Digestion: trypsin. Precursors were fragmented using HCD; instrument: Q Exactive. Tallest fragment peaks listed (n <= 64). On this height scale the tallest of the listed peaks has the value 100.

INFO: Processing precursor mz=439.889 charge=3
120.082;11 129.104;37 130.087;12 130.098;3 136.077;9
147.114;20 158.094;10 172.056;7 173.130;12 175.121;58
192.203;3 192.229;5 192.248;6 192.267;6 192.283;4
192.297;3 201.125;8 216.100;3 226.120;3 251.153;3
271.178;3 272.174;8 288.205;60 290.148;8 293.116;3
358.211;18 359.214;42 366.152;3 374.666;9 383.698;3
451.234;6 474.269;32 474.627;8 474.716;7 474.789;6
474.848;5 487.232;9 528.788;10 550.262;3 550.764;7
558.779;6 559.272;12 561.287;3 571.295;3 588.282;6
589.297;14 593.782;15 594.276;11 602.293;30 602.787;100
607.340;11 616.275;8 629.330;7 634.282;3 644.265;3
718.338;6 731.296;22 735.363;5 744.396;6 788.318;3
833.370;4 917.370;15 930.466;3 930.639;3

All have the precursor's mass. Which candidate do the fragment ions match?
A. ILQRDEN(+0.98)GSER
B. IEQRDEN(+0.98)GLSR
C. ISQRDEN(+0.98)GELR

It is C, ISQRDEN(+0.98)GELR.

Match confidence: 0.99
Assigned peaks: y1-NH3 158.094, a2 173.130, y1 175.121, b2 201.125, SQ internal 216.100, y2-NH3 271.178, y2 288.205, y4 474.269, SQRD internal 487.232, y9-H2O(2+) 550.262, y9-NH3(2+) 550.764, y9(2+) 559.272, y5-H2O 571.295, y5 589.297, y10-H2O(2+) 593.782, y10-NH3(2+) 594.276, y10(2+) 602.787, y6 718.338, y7 833.370